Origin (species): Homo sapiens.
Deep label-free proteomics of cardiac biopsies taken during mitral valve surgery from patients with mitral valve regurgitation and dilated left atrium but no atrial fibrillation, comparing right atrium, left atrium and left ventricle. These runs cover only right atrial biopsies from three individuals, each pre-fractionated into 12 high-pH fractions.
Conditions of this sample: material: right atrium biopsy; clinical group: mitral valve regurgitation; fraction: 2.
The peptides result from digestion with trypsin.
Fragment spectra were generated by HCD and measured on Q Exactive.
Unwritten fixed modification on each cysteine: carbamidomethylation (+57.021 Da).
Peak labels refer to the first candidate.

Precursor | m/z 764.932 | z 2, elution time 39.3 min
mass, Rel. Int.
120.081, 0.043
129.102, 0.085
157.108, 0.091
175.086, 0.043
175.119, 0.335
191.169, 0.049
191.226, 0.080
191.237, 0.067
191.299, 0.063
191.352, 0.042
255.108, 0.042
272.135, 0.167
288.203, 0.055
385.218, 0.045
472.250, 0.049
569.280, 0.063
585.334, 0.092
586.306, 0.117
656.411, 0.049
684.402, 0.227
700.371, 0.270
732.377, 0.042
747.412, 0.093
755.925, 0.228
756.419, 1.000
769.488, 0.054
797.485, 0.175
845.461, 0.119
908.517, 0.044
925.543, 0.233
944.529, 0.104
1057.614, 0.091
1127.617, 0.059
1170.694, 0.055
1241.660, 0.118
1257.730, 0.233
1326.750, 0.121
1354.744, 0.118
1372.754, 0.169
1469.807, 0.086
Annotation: 175.119 -> y1 | 288.203 -> y2 | 732.377 -> y5 | 845.461 -> y6 | 944.529 -> y7 | 1057.614 -> y8 | 1170.694 -> y9 | 1257.730 -> y10 | 1372.754 -> y11 | 272.135 -> b2 | 472.250 -> b4 | 585.334 -> b5 | 684.402 -> b6 | 797.485 -> b7 | 925.543 -> b8 | 1127.617 -> b9 | 1241.660 -> b10 | 1354.744 -> b11 | 157.108 -> y1-H2O | 385.218 -> y3-NH3 | 586.306 -> y4-H2O | 255.108 -> b2-NH3 | 908.517 -> b8-NH3 | 656.411 -> a6 | 769.488 -> a7 | 1326.750 -> a11 | 755.925 -> precursor-H2O++ | 756.419 -> precursor-NH3++
Proposed peptides:
1) RDSLLVIQW(+15.99)NIR [90%]
Mods: oxidation on W9; Intensity explained: 81%; Cleavages seen: 11 of 11; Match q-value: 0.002; Organism: Homo sapiens; Residues the ladder does not order: none